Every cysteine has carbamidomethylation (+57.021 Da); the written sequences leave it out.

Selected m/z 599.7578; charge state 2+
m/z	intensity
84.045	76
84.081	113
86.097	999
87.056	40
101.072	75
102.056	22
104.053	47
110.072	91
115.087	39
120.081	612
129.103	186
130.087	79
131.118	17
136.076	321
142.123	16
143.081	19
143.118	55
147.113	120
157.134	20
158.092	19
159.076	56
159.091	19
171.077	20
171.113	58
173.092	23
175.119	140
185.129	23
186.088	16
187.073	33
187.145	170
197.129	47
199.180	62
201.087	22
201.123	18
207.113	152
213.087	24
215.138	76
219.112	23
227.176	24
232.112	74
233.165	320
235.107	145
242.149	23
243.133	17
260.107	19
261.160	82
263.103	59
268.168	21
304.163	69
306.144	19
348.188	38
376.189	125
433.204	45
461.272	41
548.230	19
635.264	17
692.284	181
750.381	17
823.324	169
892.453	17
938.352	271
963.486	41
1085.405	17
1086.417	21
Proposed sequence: LFDMGSDEER (0.99)
Error: +3.2 ppm; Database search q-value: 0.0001; Protein: Obg-like ATPase 1 (PANT1444_LOCUS9628, A0A7S0HH91)
Fragment annotation:
84.045	76	imm. E-18
84.081	113	?
86.097	999	imm. L/I
87.056	40	?
101.072	75	?
102.056	22	imm. E
104.053	47	imm. M
110.072	91	?
115.087	39	?
120.081	612	imm. F
129.103	186	?
130.087	79	?
131.118	17	?
136.076	321	?
142.123	16	?
143.081	19	?
143.118	55	?
147.113	120	?
157.134	20	?
158.092	19	y1-17
159.076	56	?
159.091	19	?
171.077	20	?
171.113	58	?
173.092	23	?
175.119	140	y1
185.129	23	?
186.088	16	?
187.073	33	?
187.145	170	?
197.129	47	?
199.180	62	?
201.087	22	?
201.123	18	?
207.113	152	?
213.087	24	?
215.138	76	?
219.112	23	?
227.176	24	?
232.112	74	?
233.165	320	a2
235.107	145	int FD-28
242.149	23	?
243.133	17	?
260.107	19	?
261.160	82	b2
263.103	59	int FD
268.168	21	?
304.163	69	y2
306.144	19	?
348.188	38	a3
376.189	125	b3
433.204	45	y3
461.272	41	?
548.230	19	y4
635.264	17	y5
692.284	181	y6
750.381	17	?
823.324	169	y7
892.453	17	?
938.352	271	y8
963.486	41	?
1085.405	17	?
1086.417	21	?

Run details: The sample under study is from Phaeocystis antarctica. Cleaved with trypsin. The mass spectrometer used for acquisition was Q Exactive.